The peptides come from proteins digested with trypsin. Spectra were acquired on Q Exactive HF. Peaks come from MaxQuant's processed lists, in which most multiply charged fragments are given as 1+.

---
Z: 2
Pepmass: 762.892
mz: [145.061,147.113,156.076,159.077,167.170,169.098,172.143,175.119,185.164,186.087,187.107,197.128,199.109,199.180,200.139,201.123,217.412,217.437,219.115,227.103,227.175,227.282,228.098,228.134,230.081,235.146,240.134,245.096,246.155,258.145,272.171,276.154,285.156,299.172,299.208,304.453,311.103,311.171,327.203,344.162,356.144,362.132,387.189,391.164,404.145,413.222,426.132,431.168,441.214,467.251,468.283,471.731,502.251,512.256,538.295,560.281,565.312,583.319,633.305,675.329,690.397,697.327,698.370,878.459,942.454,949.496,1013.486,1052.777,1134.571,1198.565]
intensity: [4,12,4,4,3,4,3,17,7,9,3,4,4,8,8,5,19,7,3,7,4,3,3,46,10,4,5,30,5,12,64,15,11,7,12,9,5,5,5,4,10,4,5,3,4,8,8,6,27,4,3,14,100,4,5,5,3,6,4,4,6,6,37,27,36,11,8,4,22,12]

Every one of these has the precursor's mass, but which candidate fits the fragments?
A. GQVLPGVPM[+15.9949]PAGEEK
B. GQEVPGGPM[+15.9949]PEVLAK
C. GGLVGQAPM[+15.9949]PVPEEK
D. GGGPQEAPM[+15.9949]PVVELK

Choice C (GGLVGQAPM[+15.9949]PVPEEK). In terms of matched b and y ions, the counts are 4 for A, 2 for B, 11 for C and 1 for D.

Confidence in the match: firm, 99%
What each peak is:
502.251: y4
228.134: b3
698.370: y6
942.454: y8
245.096: internal-PM[+15.9949]
441.214: internal-PM[+15.9949]PV
878.459: y8-CH4SO
1134.571: y11-CH4SO
276.154: y2
471.731: y8++
1198.565: y11
258.145: y2-H2O
147.113: y1
299.208: a4
285.156: internal-VGQ
949.496: y9-CH4SO
356.144: internal-PEE
186.087: internal-GQ
200.139: a3
1013.486: y9
227.103: internal-PE
583.319: b7
327.203: b4
387.189: y3-H2O
199.109: internal-PE-CO
197.128: internal-PV
344.162: internal-M[+15.9949]PV
169.098: internal-AP
565.312: b7-H2O